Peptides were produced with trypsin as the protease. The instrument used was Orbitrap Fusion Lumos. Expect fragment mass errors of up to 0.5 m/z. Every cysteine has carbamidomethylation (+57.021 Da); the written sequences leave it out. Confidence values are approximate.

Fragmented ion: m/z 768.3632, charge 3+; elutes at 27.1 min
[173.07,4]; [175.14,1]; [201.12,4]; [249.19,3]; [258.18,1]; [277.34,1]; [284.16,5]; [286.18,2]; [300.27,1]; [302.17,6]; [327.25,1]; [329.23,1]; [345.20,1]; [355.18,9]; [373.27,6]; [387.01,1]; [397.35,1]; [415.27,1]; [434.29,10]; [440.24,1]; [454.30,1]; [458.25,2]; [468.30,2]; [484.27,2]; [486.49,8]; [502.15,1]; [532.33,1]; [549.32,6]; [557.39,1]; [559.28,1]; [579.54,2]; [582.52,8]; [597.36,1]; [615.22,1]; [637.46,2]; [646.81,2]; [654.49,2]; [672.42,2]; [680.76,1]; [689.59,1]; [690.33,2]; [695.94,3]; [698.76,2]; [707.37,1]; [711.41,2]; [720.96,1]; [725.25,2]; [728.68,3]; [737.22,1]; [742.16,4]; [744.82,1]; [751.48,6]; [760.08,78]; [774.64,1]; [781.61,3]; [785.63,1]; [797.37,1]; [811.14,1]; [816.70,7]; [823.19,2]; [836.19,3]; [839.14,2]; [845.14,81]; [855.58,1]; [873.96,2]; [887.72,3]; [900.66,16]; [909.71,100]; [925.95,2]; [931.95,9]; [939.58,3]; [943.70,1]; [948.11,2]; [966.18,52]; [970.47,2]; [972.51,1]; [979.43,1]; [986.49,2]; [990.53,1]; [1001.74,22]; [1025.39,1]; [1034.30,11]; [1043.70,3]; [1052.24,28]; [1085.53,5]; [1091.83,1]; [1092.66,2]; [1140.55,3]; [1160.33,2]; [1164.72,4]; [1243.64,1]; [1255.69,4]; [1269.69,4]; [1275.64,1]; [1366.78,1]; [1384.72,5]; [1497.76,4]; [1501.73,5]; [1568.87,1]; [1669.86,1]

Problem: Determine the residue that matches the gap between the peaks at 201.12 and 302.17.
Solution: Gap of 101.05 observed, consistent with residue mass 101.05 for threonine (T).

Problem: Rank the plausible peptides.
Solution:
#1 AETAIEGIPEETRGANDDGTTR (prob. 0.99)

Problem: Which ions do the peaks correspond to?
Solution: 434.29 [y4]; 549.32 [y5]; 582.52 [y11++]; 646.81 [y12++]; 711.41 [y13++]; 760.08 [y14++]; 816.70 [y15++]; 845.14 [y16++]; 909.71 [y17++]; 966.18 [y18++]; 1001.74 [y19++]; 1052.24 [y20++]; 201.12 [b2]; 302.17 [b3]; 373.27 [b4]; 486.49 [b5]; 1140.55 [b11]; 1501.73 [y14-NH3]; 900.66 [y17-H2O++]; 284.16 [b3-H2O]; 355.18 [b4-H2O]; 468.30 [b5-H2O]; 173.07 [a2]

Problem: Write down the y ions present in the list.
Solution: y4, y5, y11, y12, y13, y14, y15, y16, y17, y18, y19 and y20.